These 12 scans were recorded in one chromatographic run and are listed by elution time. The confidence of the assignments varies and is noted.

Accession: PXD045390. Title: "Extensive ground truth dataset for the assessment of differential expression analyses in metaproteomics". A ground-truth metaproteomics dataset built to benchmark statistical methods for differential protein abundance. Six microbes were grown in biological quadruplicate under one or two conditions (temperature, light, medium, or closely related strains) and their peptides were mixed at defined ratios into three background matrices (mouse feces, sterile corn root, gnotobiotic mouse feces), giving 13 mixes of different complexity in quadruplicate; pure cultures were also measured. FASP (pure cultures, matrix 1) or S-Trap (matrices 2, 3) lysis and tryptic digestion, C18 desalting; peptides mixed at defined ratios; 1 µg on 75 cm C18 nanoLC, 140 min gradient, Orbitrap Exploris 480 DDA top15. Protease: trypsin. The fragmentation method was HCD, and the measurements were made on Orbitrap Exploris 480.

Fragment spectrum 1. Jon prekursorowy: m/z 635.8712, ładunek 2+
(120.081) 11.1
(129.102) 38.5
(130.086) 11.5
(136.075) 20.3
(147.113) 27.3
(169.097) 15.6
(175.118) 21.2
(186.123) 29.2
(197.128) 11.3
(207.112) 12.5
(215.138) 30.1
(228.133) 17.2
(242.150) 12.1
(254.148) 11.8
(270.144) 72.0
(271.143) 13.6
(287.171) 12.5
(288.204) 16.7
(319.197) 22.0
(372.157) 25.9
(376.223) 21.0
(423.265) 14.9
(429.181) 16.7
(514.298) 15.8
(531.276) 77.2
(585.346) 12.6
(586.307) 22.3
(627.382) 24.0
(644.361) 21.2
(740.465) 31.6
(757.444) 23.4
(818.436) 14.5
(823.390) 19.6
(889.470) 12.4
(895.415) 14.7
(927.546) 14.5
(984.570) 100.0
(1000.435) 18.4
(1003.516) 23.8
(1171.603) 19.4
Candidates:
- TK(cam)GGIIIPDTAK (prob. 75%)
- another sequence or form (prob. 25%)
Precursor neutral mass: 1269.728 Da
Explained peaks:
(120.081) 11.1 "?"
(129.102) 38.5 "y1-H2O+"
(130.086) 11.5 "y1-NH3+"
(136.075) 20.3 "?"
(147.113) 27.3 "y1+"
(169.097) 15.6 "?"
(175.118) 21.2 "?"
(186.123) 29.2 "?"
(197.128) 11.3 "?"
(207.112) 12.5 "?"
(215.138) 30.1 "?"
(228.133) 17.2 "internal GGI"
(242.150) 12.1 "?"
(254.148) 11.8 "?"
(270.144) 72.0 "b2-NH3+"
(271.143) 13.6 "?"
(287.171) 12.5 "b2+"
(288.204) 16.7 "?"
(319.197) 22.0 "y3+"
(372.157) 25.9 "?"
(376.223) 21.0 "?"
(423.265) 14.9 "?"
(429.181) 16.7 "?"
(514.298) 15.8 "b5+"
(531.276) 77.2 "y5+"
(585.346) 12.6 "y11++"
(586.307) 22.3 "?"
(627.382) 24.0 "b6+"
(644.361) 21.2 "y6+"
(740.465) 31.6 "b7+"
(757.444) 23.4 "y7+"
(818.436) 14.5 "?"
(823.390) 19.6 "?"
(889.470) 12.4 "?"
(895.415) 14.7 "?"
(927.546) 14.5 "y9+"
(984.570) 100.0 "y10+"
(1000.435) 18.4 "?"
(1003.516) 23.8 "?"
(1171.603) 19.4 "?"

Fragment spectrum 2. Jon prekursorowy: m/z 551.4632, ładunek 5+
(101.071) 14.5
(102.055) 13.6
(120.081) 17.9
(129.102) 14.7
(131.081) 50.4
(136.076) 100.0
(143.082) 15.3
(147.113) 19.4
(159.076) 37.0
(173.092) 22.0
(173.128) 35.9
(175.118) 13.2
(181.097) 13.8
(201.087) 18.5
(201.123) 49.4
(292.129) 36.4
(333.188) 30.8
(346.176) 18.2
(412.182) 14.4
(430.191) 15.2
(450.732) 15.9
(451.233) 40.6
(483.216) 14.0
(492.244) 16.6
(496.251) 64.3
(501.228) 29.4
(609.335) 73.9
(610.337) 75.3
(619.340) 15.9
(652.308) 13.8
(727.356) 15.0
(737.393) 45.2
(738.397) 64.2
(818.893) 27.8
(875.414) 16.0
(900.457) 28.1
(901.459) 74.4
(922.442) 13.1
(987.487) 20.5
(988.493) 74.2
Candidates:
- SAEAAAVSTAEQGYLHC(cam)GPHGAGHFVK with an M+1 precursor (prob. 60%)
- another sequence or form (prob. 40%)
Precursor neutral mass: 2752.280 Da (M+1 peak)
Explained peaks:
(101.071) 14.5 "immonium Q"
(102.055) 13.6 "immonium E"
(120.081) 17.9 "immonium F"
(129.102) 14.7 "y1-H2O+"
(131.081) 50.4 "a2+"
(136.076) 100.0 "immonium Y"
(143.082) 15.3 "?"
(147.113) 19.4 "y1+"
(159.076) 37.0 "b2+"
(173.092) 22.0 "?"
(173.128) 35.9 "?"
(175.118) 13.2 "?"
(181.097) 13.8 "?"
(201.087) 18.5 "?"
(201.123) 49.4 "?"
(292.129) 36.4 "?"
(333.188) 30.8 "?"
(346.176) 18.2 "?"
(412.182) 14.4 "b5-H2O+"
(430.191) 15.2 "b5+"
(450.732) 15.9 "?"
(451.233) 40.6 "?"
(483.216) 14.0 "b6-H2O+"
(492.244) 16.6 "?"
(496.251) 64.3 "?"
(501.228) 29.4 "b6+"
(609.335) 73.9 "?"
(610.337) 75.3 "?"
(619.340) 15.9 "?"
(652.308) 13.8 "y12++"
(727.356) 15.0 "?"
(737.393) 45.2 "?"
(738.397) 64.2 "?"
(818.893) 27.8 "y15++"
(875.414) 16.0 "?"
(900.457) 28.1 "?"
(901.459) 74.4 "?"
(922.442) 13.1 "?"
(987.487) 20.5 "?"
(988.493) 74.2 "?"

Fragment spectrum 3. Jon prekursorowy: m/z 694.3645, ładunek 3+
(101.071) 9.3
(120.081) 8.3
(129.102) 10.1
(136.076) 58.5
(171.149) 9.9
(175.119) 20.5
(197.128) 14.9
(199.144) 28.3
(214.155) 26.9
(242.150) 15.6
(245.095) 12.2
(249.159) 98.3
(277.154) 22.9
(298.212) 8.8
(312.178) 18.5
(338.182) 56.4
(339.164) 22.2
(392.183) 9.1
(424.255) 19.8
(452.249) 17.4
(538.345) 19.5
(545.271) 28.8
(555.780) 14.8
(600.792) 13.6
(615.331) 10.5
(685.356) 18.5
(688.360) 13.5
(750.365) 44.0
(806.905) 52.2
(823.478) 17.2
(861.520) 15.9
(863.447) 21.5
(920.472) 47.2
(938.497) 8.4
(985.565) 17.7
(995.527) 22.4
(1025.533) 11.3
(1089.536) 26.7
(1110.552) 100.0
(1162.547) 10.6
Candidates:
- QLNIIIGEPDRGPPQDYR (prob. 90%)
Elemental formula: C91H145N27O29 | Precursor neutral mass: 2080.072 Da
Explained peaks:
(101.071) 9.3 "a1+"
(120.081) 8.3 "?"
(129.102) 10.1 "?"
(136.076) 58.5 "immonium Y"
(171.149) 9.9 "?"
(175.119) 20.5 "y1+"
(197.128) 14.9 "?"
(199.144) 28.3 "?"
(214.155) 26.9 "a2+"
(242.150) 15.6 "b2+"
(245.095) 12.2 "?"
(249.159) 98.3 "?"
(277.154) 22.9 "?"
(298.212) 8.8 "?"
(312.178) 18.5 "?"
(338.182) 56.4 "y2+"
(339.164) 22.2 "b3-NH3+"
(392.183) 9.1 "?"
(424.255) 19.8 "?"
(452.249) 17.4 "b4-NH3+"
(538.345) 19.5 "?"
(545.271) 28.8 "?"
(555.780) 14.8 "?"
(600.792) 13.6 "y10++"
(615.331) 10.5 "?"
(685.356) 18.5 "?"
(688.360) 13.5 "prec-H2O+++"
(750.365) 44.0 "y13++"
(806.905) 52.2 "y14++"
(823.478) 17.2 "?"
(861.520) 15.9 "?"
(863.447) 21.5 "y15++"
(920.472) 47.2 "y16++"
(938.497) 8.4 "?"
(985.565) 17.7 "?"
(995.527) 22.4 "?"
(1025.533) 11.3 "?"
(1089.536) 26.7 "?"
(1110.552) 100.0 "?"
(1162.547) 10.6 "?"

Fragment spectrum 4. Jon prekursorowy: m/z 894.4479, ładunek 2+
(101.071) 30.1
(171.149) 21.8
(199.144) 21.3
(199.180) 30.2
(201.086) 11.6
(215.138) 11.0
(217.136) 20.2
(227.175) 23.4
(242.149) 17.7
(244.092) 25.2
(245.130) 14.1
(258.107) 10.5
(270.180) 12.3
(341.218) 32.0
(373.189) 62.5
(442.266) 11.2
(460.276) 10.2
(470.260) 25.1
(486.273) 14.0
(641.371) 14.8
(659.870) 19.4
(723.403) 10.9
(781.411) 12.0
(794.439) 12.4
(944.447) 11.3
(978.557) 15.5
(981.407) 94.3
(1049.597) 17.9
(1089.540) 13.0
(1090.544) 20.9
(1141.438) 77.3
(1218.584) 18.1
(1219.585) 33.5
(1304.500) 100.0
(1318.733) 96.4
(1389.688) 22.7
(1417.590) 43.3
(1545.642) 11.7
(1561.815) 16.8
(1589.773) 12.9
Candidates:
- VVAEGIESN(deam)EDAIELAK (prob. 80%)
- another sequence or form (prob. 20%)
Precursor neutral mass: 1786.881 Da
Explained peaks:
(101.071) 30.1 "?"
(171.149) 21.8 "a2+"
(199.144) 21.3 "b2+"
(199.180) 30.2 "?"
(201.086) 11.6 "?"
(215.138) 11.0 "?"
(217.136) 20.2 "?"
(227.175) 23.4 "?"
(242.149) 17.7 "?"
(244.092) 25.2 "?"
(245.130) 14.1 "?"
(258.107) 10.5 "?"
(270.180) 12.3 "b3+"
(341.218) 32.0 "?"
(373.189) 62.5 "?"
(442.266) 11.2 "y4-H2O+"
(460.276) 10.2 "y4+"
(470.260) 25.1 "?"
(486.273) 14.0 "?"
(641.371) 14.8 "?"
(659.870) 19.4 "?"
(723.403) 10.9 "?"
(781.411) 12.0 "?"
(794.439) 12.4 "?"
(944.447) 11.3 "?"
(978.557) 15.5 "?"
(981.407) 94.3 "?"
(1049.597) 17.9 "?"
(1089.540) 13.0 "?"
(1090.544) 20.9 "y10+"
(1141.438) 77.3 "?"
(1218.584) 18.1 "?"
(1219.585) 33.5 "y11+"
(1304.500) 100.0 "?"
(1318.733) 96.4 "?"
(1389.688) 22.7 "y13+"
(1417.590) 43.3 "?"
(1545.642) 11.7 "?"
(1561.815) 16.8 "?"
(1589.773) 12.9 "y15+"

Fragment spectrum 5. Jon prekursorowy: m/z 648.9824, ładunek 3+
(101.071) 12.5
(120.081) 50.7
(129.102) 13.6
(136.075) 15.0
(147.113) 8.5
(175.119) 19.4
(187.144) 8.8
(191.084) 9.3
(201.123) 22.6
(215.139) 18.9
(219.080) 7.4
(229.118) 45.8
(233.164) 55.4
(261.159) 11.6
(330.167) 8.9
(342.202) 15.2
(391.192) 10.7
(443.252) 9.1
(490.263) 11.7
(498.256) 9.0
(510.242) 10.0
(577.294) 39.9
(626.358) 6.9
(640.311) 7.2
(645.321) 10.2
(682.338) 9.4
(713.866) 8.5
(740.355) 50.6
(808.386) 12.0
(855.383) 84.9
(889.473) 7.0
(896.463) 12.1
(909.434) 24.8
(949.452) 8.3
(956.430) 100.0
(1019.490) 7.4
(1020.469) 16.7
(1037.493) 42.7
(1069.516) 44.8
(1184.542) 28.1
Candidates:
- M(ox)AGELPEGFDAAISTYKK with an M+1 precursor (prob. 35%)
- another sequence or form (prob. 65%)
Precursor neutral mass: 1943.925 Da (M+1 peak)
Explained peaks:
(101.071) 12.5 "?"
(120.081) 50.7 "immonium F"
(129.102) 13.6 "y1-H2O+"
(136.075) 15.0 "immonium Y"
(147.113) 8.5 "y1+"
(175.119) 19.4 "?"
(187.144) 8.8 "?"
(191.084) 9.3 "a2+"
(201.123) 22.6 "?"
(215.139) 18.9 "?"
(219.080) 7.4 "b2+"
(229.118) 45.8 "?"
(233.164) 55.4 "?"
(261.159) 11.6 "y4-H2O++"
(330.167) 8.9 "?"
(342.202) 15.2 "?"
(391.192) 10.7 "?"
(443.252) 9.1 "?"
(490.263) 11.7 "y9-NH3++"
(498.256) 9.0 "?"
(510.242) 10.0 "?"
(577.294) 39.9 "?"
(626.358) 6.9 "y5+"
(640.311) 7.2 "?"
(645.321) 10.2 "?"
(682.338) 9.4 "?"
(713.866) 8.5 "y13++"
(740.355) 50.6 "?"
(808.386) 12.0 "?"
(855.383) 84.9 "?"
(889.473) 7.0 "?"
(896.463) 12.1 "?"
(909.434) 24.8 "?"
(949.452) 8.3 "?"
(956.430) 100.0 "?"
(1019.490) 7.4 "?"
(1020.469) 16.7 "?"
(1037.493) 42.7 "?"
(1069.516) 44.8 "?"
(1184.542) 28.1 "?"

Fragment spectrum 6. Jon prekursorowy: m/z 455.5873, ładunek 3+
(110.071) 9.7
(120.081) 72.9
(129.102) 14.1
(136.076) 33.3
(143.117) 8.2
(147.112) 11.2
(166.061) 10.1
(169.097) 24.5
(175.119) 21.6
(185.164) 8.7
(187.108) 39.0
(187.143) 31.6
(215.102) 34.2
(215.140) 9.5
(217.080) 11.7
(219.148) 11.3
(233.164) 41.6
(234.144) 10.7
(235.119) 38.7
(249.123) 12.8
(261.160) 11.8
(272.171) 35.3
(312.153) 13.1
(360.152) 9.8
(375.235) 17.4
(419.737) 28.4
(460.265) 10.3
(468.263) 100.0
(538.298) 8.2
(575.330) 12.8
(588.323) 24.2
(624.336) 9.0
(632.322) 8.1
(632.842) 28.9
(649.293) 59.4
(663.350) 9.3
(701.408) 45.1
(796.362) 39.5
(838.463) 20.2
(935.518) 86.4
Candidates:
- VDTLPHLQVWR with an M+1 precursor (prob. 99%)
Elemental formula: C63H98N18O16 | Precursor neutral mass: 1363.740 Da (M+1 peak)
Explained peaks:
(110.071) 9.7 "immonium H"
(120.081) 72.9 "?"
(129.102) 14.1 "?"
(136.076) 33.3 "?"
(143.117) 8.2 "?"
(147.112) 11.2 "?"
(166.061) 10.1 "?"
(169.097) 24.5 "?"
(175.119) 21.6 "y1+"
(185.164) 8.7 "?"
(187.108) 39.0 "a2+"
(187.143) 31.6 "internal TL-CO"
(215.102) 34.2 "b2+"
(215.140) 9.5 "internal TL"
(217.080) 11.7 "internal DT"
(219.148) 11.3 "?"
(233.164) 41.6 "?"
(234.144) 10.7 "?"
(235.119) 38.7 "internal PH"
(249.123) 12.8 "?"
(261.160) 11.8 "?"
(272.171) 35.3 "?"
(312.153) 13.1 "?"
(360.152) 9.8 "?"
(375.235) 17.4 "?"
(419.737) 28.4 "y6++"
(460.265) 10.3 "y3+"
(468.263) 100.0 "y7++"
(538.298) 8.2 "?"
(575.330) 12.8 "y9++"
(588.323) 24.2 "y4+"
(624.336) 9.0 "?"
(632.322) 8.1 "?"
(632.842) 28.9 "y10++"
(649.293) 59.4 "?"
(663.350) 9.3 "b6+"
(701.408) 45.1 "y5+"
(796.362) 39.5 "?"
(838.463) 20.2 "y6+"
(935.518) 86.4 "y7+"

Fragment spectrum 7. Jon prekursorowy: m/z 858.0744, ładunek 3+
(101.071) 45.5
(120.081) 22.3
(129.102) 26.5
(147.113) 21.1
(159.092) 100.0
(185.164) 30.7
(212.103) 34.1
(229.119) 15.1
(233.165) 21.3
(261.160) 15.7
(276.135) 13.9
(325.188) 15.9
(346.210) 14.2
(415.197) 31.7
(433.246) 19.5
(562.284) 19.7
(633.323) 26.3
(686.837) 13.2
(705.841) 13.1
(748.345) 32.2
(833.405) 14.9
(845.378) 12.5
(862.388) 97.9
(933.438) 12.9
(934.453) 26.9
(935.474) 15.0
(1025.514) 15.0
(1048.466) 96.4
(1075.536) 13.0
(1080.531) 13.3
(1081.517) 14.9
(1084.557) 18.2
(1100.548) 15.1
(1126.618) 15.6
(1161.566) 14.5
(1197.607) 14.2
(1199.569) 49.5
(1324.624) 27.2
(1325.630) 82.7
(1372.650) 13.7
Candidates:
- LDWLNNKAEDPNLWNDASEAQK with an M+1 precursor (prob. 99%)
Elemental formula: C112H167N31O39 | Precursor neutral mass: 2571.201 Da (M+1 peak)
Explained peaks:
(101.071) 45.5 "immonium Q"
(120.081) 22.3 "?"
(129.102) 26.5 "y1-H2O+"
(147.113) 21.1 "y1+"
(159.092) 100.0 "immonium W"
(185.164) 30.7 "?"
(212.103) 34.1 "internal PN"
(229.119) 15.1 "b2+"
(233.165) 21.3 "?"
(261.160) 15.7 "?"
(276.135) 13.9 "?"
(325.188) 15.9 "internal PNL"
(346.210) 14.2 "y3+"
(415.197) 31.7 "b3+"
(433.246) 19.5 "?"
(562.284) 19.7 "y5+"
(633.323) 26.3 "y6+"
(686.837) 13.2 "y12++"
(705.841) 13.1 "b12++"
(748.345) 32.2 "y7+"
(833.405) 14.9 "?"
(845.378) 12.5 "y8-NH3+"
(862.388) 97.9 "y8+"
(933.438) 12.9 "?"
(934.453) 26.9 "?"
(935.474) 15.0 "?"
(1025.514) 15.0 "?"
(1048.466) 96.4 "y9+"
(1075.536) 13.0 "?"
(1080.531) 13.3 "?"
(1081.517) 14.9 "?"
(1084.557) 18.2 "b9+"
(1100.548) 15.1 "?"
(1126.618) 15.6 "?"
(1161.566) 14.5 "y10+"
(1197.607) 14.2 "?"
(1199.569) 49.5 "b10+"
(1324.624) 27.2 "?"
(1325.630) 82.7 "?"
(1372.650) 13.7 "y12+"

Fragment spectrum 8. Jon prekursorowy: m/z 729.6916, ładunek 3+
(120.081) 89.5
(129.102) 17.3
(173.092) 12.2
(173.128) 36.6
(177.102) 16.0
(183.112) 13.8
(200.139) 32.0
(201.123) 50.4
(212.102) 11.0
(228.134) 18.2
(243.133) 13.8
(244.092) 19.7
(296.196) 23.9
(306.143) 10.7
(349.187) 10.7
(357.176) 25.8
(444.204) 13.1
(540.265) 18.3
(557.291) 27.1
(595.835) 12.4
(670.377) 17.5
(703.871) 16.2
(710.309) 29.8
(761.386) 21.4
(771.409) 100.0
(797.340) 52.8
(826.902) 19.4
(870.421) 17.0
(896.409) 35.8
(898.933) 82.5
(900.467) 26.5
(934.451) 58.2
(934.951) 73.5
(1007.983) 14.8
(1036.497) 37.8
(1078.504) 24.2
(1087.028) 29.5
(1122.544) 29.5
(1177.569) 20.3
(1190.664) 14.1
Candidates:
- DLYNKDISEVIVSGEEGYR with an M+1 precursor (prob. 90%)
Elemental formula: C95H148N24O35 | Precursor neutral mass: 2186.053 Da (M+1 peak)
Explained peaks:
(120.081) 89.5 "?"
(129.102) 17.3 "?"
(173.092) 12.2 "?"
(173.128) 36.6 "?"
(177.102) 16.0 "?"
(183.112) 13.8 "?"
(200.139) 32.0 "?"
(201.123) 50.4 "a2+"
(212.102) 11.0 "?"
(228.134) 18.2 "?"
(243.133) 13.8 "?"
(244.092) 19.7 "?"
(296.196) 23.9 "?"
(306.143) 10.7 "?"
(349.187) 10.7 "?"
(357.176) 25.8 "?"
(444.204) 13.1 "?"
(540.265) 18.3 "?"
(557.291) 27.1 "?"
(595.835) 12.4 "?"
(670.377) 17.5 "?"
(703.871) 16.2 "?"
(710.309) 29.8 "y6+"
(761.386) 21.4 "?"
(771.409) 100.0 "?"
(797.340) 52.8 "y7+"
(826.902) 19.4 "?"
(870.421) 17.0 "?"
(896.409) 35.8 "y8+"
(898.933) 82.5 "?"
(900.467) 26.5 "?"
(934.451) 58.2 "?"
(934.951) 73.5 "?"
(1007.983) 14.8 "?"
(1036.497) 37.8 "?"
(1078.504) 24.2 "b9+"
(1087.028) 29.5 "?"
(1122.544) 29.5 "?"
(1177.569) 20.3 "b10+"
(1190.664) 14.1 "?"

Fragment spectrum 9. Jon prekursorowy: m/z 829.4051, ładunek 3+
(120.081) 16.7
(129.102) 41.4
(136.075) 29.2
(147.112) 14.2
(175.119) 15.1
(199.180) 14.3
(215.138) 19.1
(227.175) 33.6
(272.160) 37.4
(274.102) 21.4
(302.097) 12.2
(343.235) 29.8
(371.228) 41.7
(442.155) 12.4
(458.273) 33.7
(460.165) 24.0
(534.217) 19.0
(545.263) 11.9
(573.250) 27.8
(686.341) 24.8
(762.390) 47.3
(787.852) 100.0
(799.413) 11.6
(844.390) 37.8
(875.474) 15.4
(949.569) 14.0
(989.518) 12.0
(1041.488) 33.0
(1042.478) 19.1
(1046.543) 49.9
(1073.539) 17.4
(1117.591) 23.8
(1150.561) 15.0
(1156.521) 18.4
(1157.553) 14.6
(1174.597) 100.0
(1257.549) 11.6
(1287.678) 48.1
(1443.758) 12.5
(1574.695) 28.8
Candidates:
- ASDADILIIPGYTN(deam)SGPSHWQSR (prob. 80%)
- another sequence or form (prob. 20%)
Precursor neutral mass: 2485.193 Da
Explained peaks:
(120.081) 16.7 "?"
(129.102) 41.4 "?"
(136.075) 29.2 "immonium Y"
(147.112) 14.2 "?"
(175.119) 15.1 "y1+"
(199.180) 14.3 "?"
(215.138) 19.1 "?"
(227.175) 33.6 "?"
(272.160) 37.4 "?"
(274.102) 21.4 "b3+"
(302.097) 12.2 "internal DAD"
(343.235) 29.8 "?"
(371.228) 41.7 "?"
(442.155) 12.4 "b5-H2O+"
(458.273) 33.7 "?"
(460.165) 24.0 "b5+"
(534.217) 19.0 "internal PGYTN(deam)"
(545.263) 11.9 "?"
(573.250) 27.8 "b6+"
(686.341) 24.8 "b7+"
(762.390) 47.3 "?"
(787.852) 100.0 "y14++"
(799.413) 11.6 "b8+"
(844.390) 37.8 "y15++"
(875.474) 15.4 "?"
(949.569) 14.0 "?"
(989.518) 12.0 "?"
(1041.488) 33.0 "y9+"
(1042.478) 19.1 "?"
(1046.543) 49.9 "?"
(1073.539) 17.4 "?"
(1117.591) 23.8 "?"
(1150.561) 15.0 "?"
(1156.521) 18.4 "y10+"
(1157.553) 14.6 "?"
(1174.597) 100.0 "?"
(1257.549) 11.6 "y11+"
(1287.678) 48.1 "?"
(1443.758) 12.5 "?"
(1574.695) 28.8 "y14+"

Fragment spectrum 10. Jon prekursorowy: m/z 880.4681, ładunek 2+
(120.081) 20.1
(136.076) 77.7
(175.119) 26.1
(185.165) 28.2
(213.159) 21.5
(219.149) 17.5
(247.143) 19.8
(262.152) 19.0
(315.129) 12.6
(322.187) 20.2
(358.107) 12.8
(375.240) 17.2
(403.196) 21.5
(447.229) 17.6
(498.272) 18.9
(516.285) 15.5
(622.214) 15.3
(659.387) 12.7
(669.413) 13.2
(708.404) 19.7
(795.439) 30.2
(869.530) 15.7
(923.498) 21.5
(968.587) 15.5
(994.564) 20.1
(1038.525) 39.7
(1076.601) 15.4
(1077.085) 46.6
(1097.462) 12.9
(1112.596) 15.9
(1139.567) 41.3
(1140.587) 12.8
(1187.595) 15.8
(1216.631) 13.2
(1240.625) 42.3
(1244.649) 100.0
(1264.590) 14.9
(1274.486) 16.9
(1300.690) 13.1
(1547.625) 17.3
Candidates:
- PFGTLPEGITGISIDSR (prob. 70%)
- another sequence or form (prob. 30%)
Precursor neutral mass: 1758.922 Da
Explained peaks:
(120.081) 20.1 "immonium F"
(136.076) 77.7 "?"
(175.119) 26.1 "y1+"
(185.165) 28.2 "?"
(213.159) 21.5 "?"
(219.149) 17.5 "?"
(247.143) 19.8 "?"
(262.152) 19.0 "y2+"
(315.129) 12.6 "?"
(322.187) 20.2 "?"
(358.107) 12.8 "?"
(375.240) 17.2 "?"
(403.196) 21.5 "b4+"
(447.229) 17.6 "?"
(498.272) 18.9 "b5-H2O+"
(516.285) 15.5 "b5+"
(622.214) 15.3 "?"
(659.387) 12.7 "?"
(669.413) 13.2 "?"
(708.404) 19.7 "?"
(795.439) 30.2 "?"
(869.530) 15.7 "?"
(923.498) 21.5 "?"
(968.587) 15.5 "?"
(994.564) 20.1 "?"
(1038.525) 39.7 "?"
(1076.601) 15.4 "?"
(1077.085) 46.6 "?"
(1097.462) 12.9 "?"
(1112.596) 15.9 "?"
(1139.567) 41.3 "?"
(1140.587) 12.8 "?"
(1187.595) 15.8 "?"
(1216.631) 13.2 "?"
(1240.625) 42.3 "?"
(1244.649) 100.0 "y12+"
(1264.590) 14.9 "?"
(1274.486) 16.9 "?"
(1300.690) 13.1 "?"
(1547.625) 17.3 "?"

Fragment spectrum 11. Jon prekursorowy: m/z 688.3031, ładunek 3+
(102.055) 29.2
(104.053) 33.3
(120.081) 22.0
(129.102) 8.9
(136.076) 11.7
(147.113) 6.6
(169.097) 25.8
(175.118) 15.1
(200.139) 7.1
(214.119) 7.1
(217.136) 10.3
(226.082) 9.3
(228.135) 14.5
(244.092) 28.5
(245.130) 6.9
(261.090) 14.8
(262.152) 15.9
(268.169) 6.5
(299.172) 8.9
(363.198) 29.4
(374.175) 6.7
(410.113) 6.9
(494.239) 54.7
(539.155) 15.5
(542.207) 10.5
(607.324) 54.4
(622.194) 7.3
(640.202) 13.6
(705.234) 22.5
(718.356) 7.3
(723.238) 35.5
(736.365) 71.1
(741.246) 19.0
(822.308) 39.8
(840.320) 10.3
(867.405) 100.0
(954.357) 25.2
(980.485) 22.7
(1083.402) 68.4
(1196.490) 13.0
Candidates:
- C(pyrocam)HEETTVNELMELMTSR (prob. 70%)
- another sequence or form (prob. 30%)
Precursor neutral mass: 2061.887 Da
Explained peaks:
(102.055) 29.2 "immonium E"
(104.053) 33.3 "immonium M"
(120.081) 22.0 "?"
(129.102) 8.9 "?"
(136.076) 11.7 "?"
(147.113) 6.6 "?"
(169.097) 25.8 "?"
(175.118) 15.1 "y1+"
(200.139) 7.1 "?"
(214.119) 7.1 "internal VN"
(217.136) 10.3 "internal LM-CO"
(226.082) 9.3 "internal NE-H2O"
(228.135) 14.5 "?"
(244.092) 28.5 "internal NE"
(245.130) 6.9 "internal LM"
(261.090) 14.8 "internal ME"
(262.152) 15.9 "y2+"
(268.169) 6.5 "?"
(299.172) 8.9 "?"
(363.198) 29.4 "y3+"
(374.175) 6.7 "internal ELM"
(410.113) 6.9 "b3+"
(494.239) 54.7 "y4+"
(539.155) 15.5 "b4+"
(542.207) 10.5 "b9++"
(607.324) 54.4 "y5+"
(622.194) 7.3 "b5-H2O+"
(640.202) 13.6 "b5+"
(705.234) 22.5 "?"
(718.356) 7.3 "y6-H2O+"
(723.238) 35.5 "b6-H2O+"
(736.365) 71.1 "y6+"
(741.246) 19.0 "b6+"
(822.308) 39.8 "b7-H2O+"
(840.320) 10.3 "b7+"
(867.405) 100.0 "y7+"
(954.357) 25.2 "b8+"
(980.485) 22.7 "y8+"
(1083.402) 68.4 "b9+"
(1196.490) 13.0 "b10+"

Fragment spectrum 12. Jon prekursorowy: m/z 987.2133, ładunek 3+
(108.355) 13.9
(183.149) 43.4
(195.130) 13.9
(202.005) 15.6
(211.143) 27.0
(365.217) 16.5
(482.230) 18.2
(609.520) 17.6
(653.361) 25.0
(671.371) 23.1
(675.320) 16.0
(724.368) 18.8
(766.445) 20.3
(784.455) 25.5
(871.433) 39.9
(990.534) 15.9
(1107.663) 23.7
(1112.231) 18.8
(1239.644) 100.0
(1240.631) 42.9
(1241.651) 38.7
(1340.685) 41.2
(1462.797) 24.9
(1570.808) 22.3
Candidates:
- LAGSLASAIPILPIATETPSAIFEIGSYR with an M+1 precursor (prob. 90%)
Elemental formula: C136H220N32O41 | Precursor neutral mass: 2958.618 Da (M+1 peak)
Explained peaks:
(108.355) 13.9 "?"
(183.149) 43.4 "internal IP-CO"
(195.130) 13.9 "?"
(202.005) 15.6 "?"
(211.143) 27.0 "internal IP"
(365.217) 16.5 "?"
(482.230) 18.2 "y4+"
(609.520) 17.6 "?"
(653.361) 25.0 "b8-H2O+"
(671.371) 23.1 "b8+"
(675.320) 16.0 "?"
(724.368) 18.8 "y6+"
(766.445) 20.3 "b9-H2O+"
(784.455) 25.5 "b9+"
(871.433) 39.9 "y7+"
(990.534) 15.9 "?"
(1107.663) 23.7 "b12+"
(1112.231) 18.8 "?"
(1239.644) 100.0 "y11+"
(1240.631) 42.9 "?"
(1241.651) 38.7 "?"
(1340.685) 41.2 "y12+"
(1462.797) 24.9 "?"
(1570.808) 22.3 "?"